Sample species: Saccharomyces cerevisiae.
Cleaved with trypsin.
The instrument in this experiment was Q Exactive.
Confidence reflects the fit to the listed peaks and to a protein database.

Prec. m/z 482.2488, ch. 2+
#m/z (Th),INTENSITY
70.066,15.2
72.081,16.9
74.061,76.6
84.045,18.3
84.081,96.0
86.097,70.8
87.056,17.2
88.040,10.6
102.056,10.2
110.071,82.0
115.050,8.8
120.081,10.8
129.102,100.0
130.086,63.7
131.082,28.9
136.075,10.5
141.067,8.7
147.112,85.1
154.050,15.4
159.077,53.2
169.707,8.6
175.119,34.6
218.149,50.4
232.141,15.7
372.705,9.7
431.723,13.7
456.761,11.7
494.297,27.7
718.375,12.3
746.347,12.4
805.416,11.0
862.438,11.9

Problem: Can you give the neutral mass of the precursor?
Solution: It is 962.483 Da, since (m/z − 1.00728) × 2 gives that value.

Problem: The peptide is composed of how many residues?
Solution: The peptide is 9 residues long.

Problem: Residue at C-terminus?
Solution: Lysine [K].

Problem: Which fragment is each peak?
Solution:
- y(1), 147.112
- y(2), 218.149
- y(4), 494.297
- y(7), 805.416
- y(8), 862.438
- y(8)^2+, 431.723
- b(2), 159.077
- b(7), 746.347
- y(1)-18, 129.102
- y(1)-17, 130.086
- b(2)-18, 141.067
- a(1), 74.061
- a(2), 131.082
- immonium K-17, 84.081
- immonium L/I, 86.097
- immonium H, 110.071
- immonium Y, 136.075

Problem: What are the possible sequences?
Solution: {"TGSSHYLAK": "almost certain, 99%"}

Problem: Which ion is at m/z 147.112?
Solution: That peak, m/z 147.112, is y(1): the last residue (K), charge 1+.

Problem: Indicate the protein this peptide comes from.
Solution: Alpha-factor-transporting ATPase (STE6, P12866), residues 753 to 761.